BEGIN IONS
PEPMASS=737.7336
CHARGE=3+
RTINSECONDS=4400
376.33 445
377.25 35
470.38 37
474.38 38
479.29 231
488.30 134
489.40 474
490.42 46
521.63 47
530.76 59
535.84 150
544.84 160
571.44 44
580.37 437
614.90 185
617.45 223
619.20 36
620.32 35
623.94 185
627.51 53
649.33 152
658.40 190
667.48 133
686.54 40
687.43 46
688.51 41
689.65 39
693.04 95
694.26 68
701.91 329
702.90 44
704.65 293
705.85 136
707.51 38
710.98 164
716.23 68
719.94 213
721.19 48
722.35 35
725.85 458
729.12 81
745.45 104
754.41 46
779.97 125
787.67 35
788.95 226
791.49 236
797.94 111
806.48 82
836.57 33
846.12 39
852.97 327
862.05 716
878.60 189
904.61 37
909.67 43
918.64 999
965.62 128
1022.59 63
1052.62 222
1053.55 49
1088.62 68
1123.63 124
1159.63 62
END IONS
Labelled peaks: 376.33 is y1 +K(tmt), 489.40 is y2 +L, 617.45 is y3 +Q, 791.49 is y5 +SS, 878.60 is y6 +S, 965.62 is y7 +S, 1052.62 is y8 +S, 1123.63 is y9 +A, 627.51 is b3 +(tmt)-FIH, 488.30 is b6^2 +C(cam)ST, 1088.62 is b7 +I, 544.84 is b7^2, 1159.63 is b8 +A, 580.37 is b8^2, 623.94 is b9^2 +S, 667.48 is b10^2 +S, 710.98 is b11^2 +S, 754.41 is b12^2 +S, 797.94 is b13^2 +S, 918.64 is b15^2 +QL, 686.54 is y4-H2O, 687.43 is y4-NH3, 571.44 is b8-H2O^2, 614.90 is b9-H2O^2, 658.40 is b10-H2O^2, 701.91 is b11-H2O^2, 745.45 is b12-H2O^2, 788.95 is b13-H2O^2, 1053.55 is y8 iso1
Top candidate: (tmt)-FIHC(cam)STIASSSSSQLK(tmt) - 99%
Modified residues: a TMT 6/10/11-plex tag on the N-terminus, carbamidomethylation on C4 and a TMT 6/10/11-plex tag on K16
Molecular formula: C90[13C]8H161N23[15N]2O30S
Calculated mass: 2210.1771 Da
Error: +0.8 ppm
Intensity explained: 59%
Stretches of unproven order: F1-H3, C4-T6

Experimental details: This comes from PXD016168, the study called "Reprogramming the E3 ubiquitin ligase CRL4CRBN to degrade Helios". Organism of origin: Homo sapiens. Recorded for this sample: run type: fraction series; strain: Jurkat; material: cells; health: T-cell acute lymphoblastic leukemia cell line; time: 4 hours; tmt channels: vehicle (DMSO) x3, ALV1 1 µM, ALV2 1 µM; fraction: 15. Protease used: trypsin. Which instrument and fragmentation? Orbitrap Fusion Lumos and CID. The fragment scans are low resolution (about ±0.5 m/z).